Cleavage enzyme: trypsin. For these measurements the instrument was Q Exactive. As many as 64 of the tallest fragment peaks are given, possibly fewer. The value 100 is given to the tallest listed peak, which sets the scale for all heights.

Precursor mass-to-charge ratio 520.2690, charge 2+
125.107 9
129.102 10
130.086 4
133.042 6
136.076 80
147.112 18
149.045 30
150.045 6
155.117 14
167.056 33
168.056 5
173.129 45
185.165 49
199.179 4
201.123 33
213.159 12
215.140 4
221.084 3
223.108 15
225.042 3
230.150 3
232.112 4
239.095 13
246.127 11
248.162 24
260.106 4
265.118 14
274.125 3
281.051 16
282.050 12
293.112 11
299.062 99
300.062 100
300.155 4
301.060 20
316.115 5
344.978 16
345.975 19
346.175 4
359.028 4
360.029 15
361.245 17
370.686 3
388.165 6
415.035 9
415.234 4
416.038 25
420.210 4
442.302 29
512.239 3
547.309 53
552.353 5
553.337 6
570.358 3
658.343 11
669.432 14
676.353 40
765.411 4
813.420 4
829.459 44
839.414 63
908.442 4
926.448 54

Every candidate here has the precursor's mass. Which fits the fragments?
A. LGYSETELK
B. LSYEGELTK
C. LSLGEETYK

Which one? B, LSYEGELTK.

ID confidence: confident
Ions assigned: 136.076 [immonium Y]; 839.414 [y7]; 926.448 [y8]; 547.309 [y5]; 173.129 [a2]; 676.353 [y6]; 201.123 [b2]; 248.162 [y2]; 147.112 [y1]; 361.245 [y3]; 658.343 [y6-H2O]; 129.102 [y1-H2O]; 316.115 [EGE internal]; 908.442 [y8-H2O]; 420.210 [y7++]; 300.155 [GEL internal]; 346.175 [b3-H2O]; 130.086 [y1-NH3]; 230.150 [y2-H2O]